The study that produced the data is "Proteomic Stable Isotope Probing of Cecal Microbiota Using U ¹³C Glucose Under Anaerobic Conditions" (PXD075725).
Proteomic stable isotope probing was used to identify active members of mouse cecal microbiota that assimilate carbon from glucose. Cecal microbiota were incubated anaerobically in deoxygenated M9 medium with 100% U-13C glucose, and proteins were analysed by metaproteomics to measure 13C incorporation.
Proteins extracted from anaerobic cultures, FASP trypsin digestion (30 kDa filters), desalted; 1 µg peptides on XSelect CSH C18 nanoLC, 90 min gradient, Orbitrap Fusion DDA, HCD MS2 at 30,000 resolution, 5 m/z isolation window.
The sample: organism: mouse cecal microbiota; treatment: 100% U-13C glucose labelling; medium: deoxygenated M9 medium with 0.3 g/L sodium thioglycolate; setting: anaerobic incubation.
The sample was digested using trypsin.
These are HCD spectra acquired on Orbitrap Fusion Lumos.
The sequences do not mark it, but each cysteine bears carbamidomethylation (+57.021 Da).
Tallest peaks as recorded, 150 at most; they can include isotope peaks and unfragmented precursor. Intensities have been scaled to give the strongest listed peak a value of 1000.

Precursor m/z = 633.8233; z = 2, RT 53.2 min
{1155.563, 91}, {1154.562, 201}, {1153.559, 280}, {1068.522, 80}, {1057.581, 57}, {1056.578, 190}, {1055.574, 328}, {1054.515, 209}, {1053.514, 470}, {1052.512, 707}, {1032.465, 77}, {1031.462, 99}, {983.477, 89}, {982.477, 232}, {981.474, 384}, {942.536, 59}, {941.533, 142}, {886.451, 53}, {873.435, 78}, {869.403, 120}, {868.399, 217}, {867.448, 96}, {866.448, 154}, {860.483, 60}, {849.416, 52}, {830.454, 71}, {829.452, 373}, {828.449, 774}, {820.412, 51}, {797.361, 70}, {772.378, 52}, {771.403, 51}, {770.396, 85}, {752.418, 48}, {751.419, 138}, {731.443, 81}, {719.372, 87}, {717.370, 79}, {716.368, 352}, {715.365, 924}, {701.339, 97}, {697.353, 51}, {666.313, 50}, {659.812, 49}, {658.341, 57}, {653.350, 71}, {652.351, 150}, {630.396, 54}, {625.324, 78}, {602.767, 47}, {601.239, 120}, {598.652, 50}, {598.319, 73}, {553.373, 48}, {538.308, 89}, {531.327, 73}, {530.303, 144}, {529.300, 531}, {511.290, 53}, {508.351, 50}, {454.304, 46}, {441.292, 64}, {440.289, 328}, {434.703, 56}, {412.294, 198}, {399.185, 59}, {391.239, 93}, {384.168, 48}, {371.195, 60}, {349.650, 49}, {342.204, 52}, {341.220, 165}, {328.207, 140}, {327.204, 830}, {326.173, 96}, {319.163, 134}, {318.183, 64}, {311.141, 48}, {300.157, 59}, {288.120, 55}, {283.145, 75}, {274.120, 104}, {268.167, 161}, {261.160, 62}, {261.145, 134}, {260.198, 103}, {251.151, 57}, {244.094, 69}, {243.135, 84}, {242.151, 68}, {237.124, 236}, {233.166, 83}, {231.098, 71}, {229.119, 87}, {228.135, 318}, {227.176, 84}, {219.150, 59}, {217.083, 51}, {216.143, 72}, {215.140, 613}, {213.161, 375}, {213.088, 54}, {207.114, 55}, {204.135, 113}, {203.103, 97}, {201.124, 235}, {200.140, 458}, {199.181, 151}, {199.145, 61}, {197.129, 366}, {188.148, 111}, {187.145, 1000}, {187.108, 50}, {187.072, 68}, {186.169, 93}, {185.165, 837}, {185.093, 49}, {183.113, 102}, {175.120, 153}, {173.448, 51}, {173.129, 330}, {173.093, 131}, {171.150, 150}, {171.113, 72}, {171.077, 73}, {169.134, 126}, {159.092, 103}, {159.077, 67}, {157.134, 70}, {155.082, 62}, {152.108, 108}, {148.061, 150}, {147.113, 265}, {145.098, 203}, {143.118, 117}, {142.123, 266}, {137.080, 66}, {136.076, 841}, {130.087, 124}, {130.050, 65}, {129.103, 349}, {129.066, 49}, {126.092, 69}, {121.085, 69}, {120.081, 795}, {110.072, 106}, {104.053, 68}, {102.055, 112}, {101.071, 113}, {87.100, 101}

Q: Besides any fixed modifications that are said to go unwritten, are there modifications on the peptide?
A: No.

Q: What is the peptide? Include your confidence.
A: ITADDVNFMLK
Certainty: 99%

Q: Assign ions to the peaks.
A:
m/z 104.05: imm(M)
m/z 120.08: imm(F)
m/z 121.09: imm(F) M+1
m/z 129.10: y1-H2O
m/z 130.09: y1-NH3
m/z 147.11: y1
m/z 187.15: a2
m/z 188.15: a2 M+1
m/z 197.13: b2-H2O
m/z 215.14: b2
m/z 216.14: b2 M+1
m/z 260.20: y2
m/z 268.17: b3-H2O
m/z 288.12: internal TAD
m/z 391.24: y3
m/z 538.31: y4
m/z 652.35: y5
m/z 653.35: y5 M+1
m/z 751.42: y6
m/z 752.42: y6 M+1
m/z 849.42: y7-NH3
m/z 866.45: y7
m/z 867.45: y7 M+1
m/z 981.47: y8
m/z 982.48: y8 M+1
m/z 983.48: y8 M+2
m/z 1052.51: y9
m/z 1053.51: y9 M+1
m/z 1054.52: y9 M+2
m/z 1153.56: y10
m/z 1154.56: y10 M+1
m/z 1155.56: y10 M+2
Further peaks fit a co-eluting peptide: VINILGEPIDGK, charge 2, m/z 634.37; its peaks: y2 204.14, b2 213.16, y3 319.16, b3 327.20, b4 440.29, y5 529.30, b5 553.37, y6 658.34, y7 715.37, y8 828.45, y9 941.53, y10 1055.57